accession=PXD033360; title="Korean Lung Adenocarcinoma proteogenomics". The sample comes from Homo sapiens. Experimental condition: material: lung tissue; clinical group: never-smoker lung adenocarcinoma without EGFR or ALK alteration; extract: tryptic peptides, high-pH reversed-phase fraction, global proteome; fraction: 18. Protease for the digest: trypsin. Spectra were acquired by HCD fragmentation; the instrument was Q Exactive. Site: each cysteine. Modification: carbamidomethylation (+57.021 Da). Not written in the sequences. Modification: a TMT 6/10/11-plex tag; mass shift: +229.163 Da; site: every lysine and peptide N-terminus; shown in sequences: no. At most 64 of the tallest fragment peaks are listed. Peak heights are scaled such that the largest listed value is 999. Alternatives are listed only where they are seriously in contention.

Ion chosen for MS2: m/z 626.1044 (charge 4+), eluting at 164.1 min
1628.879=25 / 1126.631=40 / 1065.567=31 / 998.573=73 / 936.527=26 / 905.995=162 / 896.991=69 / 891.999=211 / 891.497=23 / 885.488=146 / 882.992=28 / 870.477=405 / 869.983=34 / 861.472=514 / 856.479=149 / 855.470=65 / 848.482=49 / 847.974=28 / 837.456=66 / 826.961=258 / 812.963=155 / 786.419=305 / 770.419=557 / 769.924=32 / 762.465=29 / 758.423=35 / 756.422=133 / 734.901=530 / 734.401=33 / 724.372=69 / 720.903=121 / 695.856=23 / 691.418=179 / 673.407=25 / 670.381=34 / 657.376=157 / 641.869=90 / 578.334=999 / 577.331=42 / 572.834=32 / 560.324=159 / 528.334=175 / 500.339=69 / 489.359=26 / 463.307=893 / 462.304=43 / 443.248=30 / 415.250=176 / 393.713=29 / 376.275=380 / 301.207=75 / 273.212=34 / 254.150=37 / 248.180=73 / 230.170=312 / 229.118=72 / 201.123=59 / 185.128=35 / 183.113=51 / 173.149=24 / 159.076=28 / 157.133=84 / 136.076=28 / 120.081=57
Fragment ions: 376.275 -> y1, 463.307 -> y2, 578.334 -> y3, 691.418 -> y4, 734.401 -> y18^3, 301.207 -> b1, 415.250 -> b2, 528.334 -> b3, 657.376 -> b4, 786.419 -> b5, 885.488 -> b6, 998.573 -> b7, 1126.631 -> b8, 641.869 -> b9^2, 670.381 -> b10^2, 734.901 -> b11^2, 770.419 -> b12^2, 826.961 -> b13^2, 870.477 -> b14^2, 905.995 -> b15^2, 560.324 -> y3-H2O, 673.407 -> y4-H2O, 861.472 -> b14-H2O^2, 896.991 -> b15-H2O^2, 273.212 -> a1, 500.339 -> a3, 758.423 -> a5, 157.133 -> int(AL-CO), 159.076 -> int(SA), 183.113 -> int(LS-H2O), 185.128 -> int(AL), 201.123 -> int(LS), 229.118 -> int(EV), 230.170 -> tag ion
Proposed sequence: ANIEEVLQRGEALSALDSK
Confidence: confident, 99%
Elemental formula: C102[13C]8H187N27[15N]2O36; Calculated mass: 2500.3903 Da; Error: -0.7 ppm; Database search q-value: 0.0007; Protein match: Vesicle-trafficking protein SEC22b (SEC22B, O75396); Position in protein: 151-169; Taxon: Homo sapiens; Neutral mass: 2500.388 Da; Cleavage: one end was not made by the enzyme; Residues the ladder does not order: none